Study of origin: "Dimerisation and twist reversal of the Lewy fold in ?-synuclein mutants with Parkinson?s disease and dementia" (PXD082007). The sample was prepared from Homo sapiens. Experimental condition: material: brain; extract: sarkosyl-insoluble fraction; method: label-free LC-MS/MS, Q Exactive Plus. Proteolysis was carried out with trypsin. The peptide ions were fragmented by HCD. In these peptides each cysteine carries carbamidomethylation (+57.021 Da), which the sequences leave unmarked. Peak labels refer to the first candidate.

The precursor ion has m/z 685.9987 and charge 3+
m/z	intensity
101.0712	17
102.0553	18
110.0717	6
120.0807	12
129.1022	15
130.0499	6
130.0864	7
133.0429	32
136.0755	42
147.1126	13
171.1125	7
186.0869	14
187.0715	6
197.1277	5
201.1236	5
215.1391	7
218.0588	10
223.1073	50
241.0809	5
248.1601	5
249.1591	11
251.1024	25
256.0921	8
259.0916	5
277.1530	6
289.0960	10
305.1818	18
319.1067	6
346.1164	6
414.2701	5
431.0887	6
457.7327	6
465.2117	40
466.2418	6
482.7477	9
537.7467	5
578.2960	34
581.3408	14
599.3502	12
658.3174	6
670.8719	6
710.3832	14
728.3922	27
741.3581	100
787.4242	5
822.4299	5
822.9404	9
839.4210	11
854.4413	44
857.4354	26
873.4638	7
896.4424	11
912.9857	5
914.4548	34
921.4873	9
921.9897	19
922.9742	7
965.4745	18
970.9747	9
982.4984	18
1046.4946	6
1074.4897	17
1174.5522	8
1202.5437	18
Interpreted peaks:
147.1126: y1+
248.1601: y2+
305.1818: y3+
465.2117: y4+
578.2960: y5+
741.3581: y6+
854.4413: y7+
982.4984: y8+
599.3502: b5+
728.3922: b6+
857.4354: b7+
914.4548: b8+
457.7327: b8++
1074.4897: b9+
537.7467: b9++
1202.5437: b10+
658.3174: b11++
129.1022: y1-H2O+
130.0864: y1-NH3+
965.4745: y8-NH3+
482.7477: y8-H2O++
581.3408: b5-H2O+
710.3832: b6-H2O+
839.4210: b7-H2O+
896.4424: b8-H2O+
102.0553: a1+
215.1391: a2+
1046.4946: a9+
1174.5522: a10+
187.0715: int. EG
201.1236: int. SL
218.0588: int. GC
241.0809: int. EE-H2O
249.1591: int. IY-CO
259.0916: int. EE
277.1530: int. IY
289.0960: int. CQ
319.1067: int. CGT
346.1164: int. GCQ
101.0712: immonium Q
133.0429: immonium C(cam)
136.0755: immonium Y
Assignment: ELRSLEEGCQIYLCGTK
Conf.: 99%
Calculated mass: 2054.9765 Da; Mass error: -1.1 ppm; Backbone bonds with an ion: 12 of 16; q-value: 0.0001; Protein's organism: Homo sapiens; Order not shown by the fragments: E1-L5